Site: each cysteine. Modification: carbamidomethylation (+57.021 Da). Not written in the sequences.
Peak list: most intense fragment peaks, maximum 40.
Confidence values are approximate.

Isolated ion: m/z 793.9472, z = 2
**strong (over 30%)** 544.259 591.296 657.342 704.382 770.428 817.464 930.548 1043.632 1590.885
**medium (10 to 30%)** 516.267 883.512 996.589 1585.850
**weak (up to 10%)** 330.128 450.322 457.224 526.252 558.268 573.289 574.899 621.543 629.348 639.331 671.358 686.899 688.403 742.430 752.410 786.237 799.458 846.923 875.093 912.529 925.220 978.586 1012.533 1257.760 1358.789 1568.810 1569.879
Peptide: DVDK(hib)ILLISEDLK, probability 90%
Modified residues: hydroxyisobutyrylation on K4; Chemical formula: C71H123N15O25; Monoisotopic mass: 1585.8815 Da; Bond coverage: 7 of 12; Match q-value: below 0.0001; Source protein: Peptidyl-prolyl cis-trans isomerase D (Ppid, Q9CR16); Protein positions: 215-227
Peak labels: 930.55 (y8) | 591.30 (y5) | 817.46 (y7) | 544.26 (b4) | 1043.63 (y9) | 704.38 (y6) | 657.34 (b5) | 770.43 (b6) | 883.51 (b7) | 996.59 (b8) | 516.27 (a4) | 1257.76 (y10) | 629.35 (a5) | 686.90 (y11^2) | 330.13 (b3) | 742.43 (a6) | 639.33 (b5-H2O) | 573.29 (y5-H2O) | 526.25 (b4-H2O) | 978.59 (b8-H2O) | 799.46 (y7-H2O) | 912.53 (y8-H2O) | 752.41 (b6-H2O)

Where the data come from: Source species: Mus musculus. Experimental condition: material: kidney. The digest was prepared with trypsin. Note that the instrument was timsTOF Pro. Multiply charged fragments may be listed at their singly charged m/z, since the data were charge-deconvoluted.